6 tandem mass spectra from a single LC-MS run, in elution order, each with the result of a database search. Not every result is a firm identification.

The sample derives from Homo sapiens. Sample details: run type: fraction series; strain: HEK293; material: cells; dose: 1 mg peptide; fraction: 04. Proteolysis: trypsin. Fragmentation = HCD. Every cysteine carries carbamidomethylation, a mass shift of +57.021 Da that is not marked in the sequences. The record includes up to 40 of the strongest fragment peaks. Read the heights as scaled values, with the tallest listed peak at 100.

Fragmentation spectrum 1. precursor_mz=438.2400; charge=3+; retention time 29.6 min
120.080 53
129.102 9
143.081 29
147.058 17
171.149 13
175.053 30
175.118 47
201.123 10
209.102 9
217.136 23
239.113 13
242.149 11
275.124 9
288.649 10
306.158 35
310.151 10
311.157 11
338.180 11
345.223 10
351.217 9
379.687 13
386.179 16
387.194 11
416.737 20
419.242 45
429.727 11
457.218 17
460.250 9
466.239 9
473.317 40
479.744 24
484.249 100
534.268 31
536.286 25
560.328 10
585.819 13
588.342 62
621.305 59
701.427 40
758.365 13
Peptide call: [+43.0058]-VVLSLHHPPDR 0.99
Explained intensity: 40%
Bond coverage: 8 of 10
Residues whose order the peaks leave open: S4-L5, P9-D10
Peak identities: y4 (484.249); y5 (621.305); y1 (175.118); b1 (143.081); y9^2+ (536.286); y8^2+ (479.744); y10^2+ (585.819); y6 (758.365); y6^2+ (379.687); b2 (242.149); y3 (387.194); y5^2+ (311.157); SLH internal (338.180); y4-H2O (466.239)

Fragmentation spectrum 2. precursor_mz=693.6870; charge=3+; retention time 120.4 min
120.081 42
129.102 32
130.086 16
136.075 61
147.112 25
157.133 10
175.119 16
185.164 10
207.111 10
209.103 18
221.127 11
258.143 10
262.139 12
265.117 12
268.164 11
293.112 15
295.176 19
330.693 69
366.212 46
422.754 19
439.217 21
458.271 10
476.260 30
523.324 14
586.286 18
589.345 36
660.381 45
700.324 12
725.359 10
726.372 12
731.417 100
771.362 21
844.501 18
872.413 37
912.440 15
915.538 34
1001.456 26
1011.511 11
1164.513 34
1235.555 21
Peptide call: HAPGLIAALAYETANFYQ[+0.9840]K 0.99
Explained intensity: 88%
Bond coverage: 14 of 18
Residues whose order the peaks leave open: H1-A2, P3-L5, Y17-Q18
Peak identities: b8 (731.417); b7^2+ (330.693); immonium Y (136.075); b8^2+ (366.212); b7 (660.381); immonium F (120.081); y7 (872.413); b6 (589.345); y9 (1164.513); b10 (915.538); y1-H2O (129.102); b5 (476.260); y8 (1001.456); y1 (147.112); y6 (771.362); y10 (1235.555); y3 (439.217); b9^2+ (422.754); b6^2+ (295.176); y4 (586.286); b9 (844.501); b2 (209.103); y1-NH3 (130.086); YE internal (293.112); PGLIAA internal (523.324); y5 (700.324); YE-CO internal (265.117); PGL internal (268.164); y2-H2O (258.143); b10^2+ (458.271)

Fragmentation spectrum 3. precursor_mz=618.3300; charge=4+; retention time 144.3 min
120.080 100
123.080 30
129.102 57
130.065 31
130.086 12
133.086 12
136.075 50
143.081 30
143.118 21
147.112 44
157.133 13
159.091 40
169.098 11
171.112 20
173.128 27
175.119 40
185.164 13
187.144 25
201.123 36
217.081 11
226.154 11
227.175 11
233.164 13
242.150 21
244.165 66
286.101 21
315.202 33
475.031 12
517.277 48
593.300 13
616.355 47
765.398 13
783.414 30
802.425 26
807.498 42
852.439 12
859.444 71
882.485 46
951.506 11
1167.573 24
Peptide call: LFNHLSAVSESIQALGWVAMAPK with an M+1 precursor 0.90
Explained intensity: 71%
Bond coverage: 10 of 22
Residues whose order the peaks leave open: L1-A7, S9-S11, I12-L15, A19-M20
Peak identities: immonium F (120.080); y8 (859.444); y2 (244.165); y1-H2O (129.102); y5 (517.277); y6 (616.355); b8 (882.485); y1 (147.112); immonium W (159.091); LS internal (201.123); y3 (315.202); b7 (783.414); LS-CO internal (173.128); y7 (802.425); b11-H2O (1167.573); AV-CO internal (143.118); IQ internal (242.150); AV internal (171.112); b11^2+ (593.300); b7-H2O (765.398); a2 (233.164); y1-NH3 (130.086); SE internal (217.081); b9-H2O (951.506); y2-H2O (226.154); AP internal (169.098)

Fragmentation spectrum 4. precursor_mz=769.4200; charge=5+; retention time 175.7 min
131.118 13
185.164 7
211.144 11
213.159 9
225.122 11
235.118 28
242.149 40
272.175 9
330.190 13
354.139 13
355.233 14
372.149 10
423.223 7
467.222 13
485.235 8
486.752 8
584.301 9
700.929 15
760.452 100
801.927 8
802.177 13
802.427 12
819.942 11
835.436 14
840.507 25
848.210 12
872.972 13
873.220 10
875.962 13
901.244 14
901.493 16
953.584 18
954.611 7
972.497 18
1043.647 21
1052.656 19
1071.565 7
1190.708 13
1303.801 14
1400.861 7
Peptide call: LQLVLAPLHSLASQ[+0.9840]ALEHGLPDPGSLLVHSFQQLGR 0.45; else LQLVLAPLHSLASQALEHGLPDPGSLLVHSFQQLGR with an M+1 precursor 0.15; else something unlisted 0.40
The 1 Da shift has two readings: isotope or deamidation.
Peak identities, taking the likeliest candidate: b2 (242.149); y8 (972.497); b3 (355.233); y7 (835.436); y16^2+ (875.962); b2-NH3 (225.122); y8^2+ (486.752); y9 (1071.565)
Likely co-fragmented peptide: HPLFPLLALIFEK, 2+, precursor 769.46. Ions: b2 (235.118); y3 (423.223); y9 (1043.647); y10 (1190.708); y11 (1303.801)

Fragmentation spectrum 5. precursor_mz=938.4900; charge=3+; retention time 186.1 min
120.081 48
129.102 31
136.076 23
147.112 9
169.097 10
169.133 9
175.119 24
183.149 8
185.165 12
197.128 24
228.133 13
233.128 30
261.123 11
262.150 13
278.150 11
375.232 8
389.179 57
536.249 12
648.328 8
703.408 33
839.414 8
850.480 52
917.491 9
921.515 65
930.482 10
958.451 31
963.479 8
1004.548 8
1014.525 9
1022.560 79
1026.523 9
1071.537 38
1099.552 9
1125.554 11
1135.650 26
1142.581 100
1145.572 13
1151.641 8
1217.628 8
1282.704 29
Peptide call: VITEHTNYLAPYQFLTAFSQLISR with an M+1 precursor 0.90
Explained intensity: 79%
Bond coverage: 12 of 23
Residues whose order the peaks leave open: V1-Y8, P11-Q13, S19-L21
Peak identities: b10 (1142.581); y9 (1022.560); y8 (921.515); PYQ internal (389.179); y7 (850.480); immonium F (120.081); b9 (1071.537); y6 (703.408); b8 (958.451); PY-CO internal (233.128); y11 (1282.704); y10 (1135.650); y1 (175.119); immonium Y (136.076); y2 (262.150); PYQF internal (536.249); a2 (185.165); PY internal (261.123); b10-NH3 (1125.554); AP internal (169.097); y3 (375.232); y9-H2O (1004.548); b14^2+ (839.414)

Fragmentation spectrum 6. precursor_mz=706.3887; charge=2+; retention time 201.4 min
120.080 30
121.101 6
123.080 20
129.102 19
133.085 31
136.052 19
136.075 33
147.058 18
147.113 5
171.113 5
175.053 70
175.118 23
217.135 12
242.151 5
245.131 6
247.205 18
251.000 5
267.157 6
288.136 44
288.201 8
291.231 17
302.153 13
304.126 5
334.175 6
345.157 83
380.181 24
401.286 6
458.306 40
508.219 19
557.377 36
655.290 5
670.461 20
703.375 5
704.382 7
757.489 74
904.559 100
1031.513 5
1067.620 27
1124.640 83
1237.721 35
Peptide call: [+43.0058]-MLGYFSLVGLLR 0.99
Explained intensity: 77%
Bond coverage: 11 of 11
Residues whose order the peaks leave open: none
Peak identities: y8 (904.559); b3 (345.157); y10 (1124.640); y7 (757.489); b1 (175.053); b2 (288.136); y4 (458.306); y5 (557.377); y11 (1237.721); immonium Y (136.075); immonium F (120.080); y9 (1067.620); y1 (175.118); y6 (670.461); b4 (508.219); a1 (147.058); y2 (288.201); LGY internal (334.175); y3 (401.286); b5 (655.290); LG internal (171.113)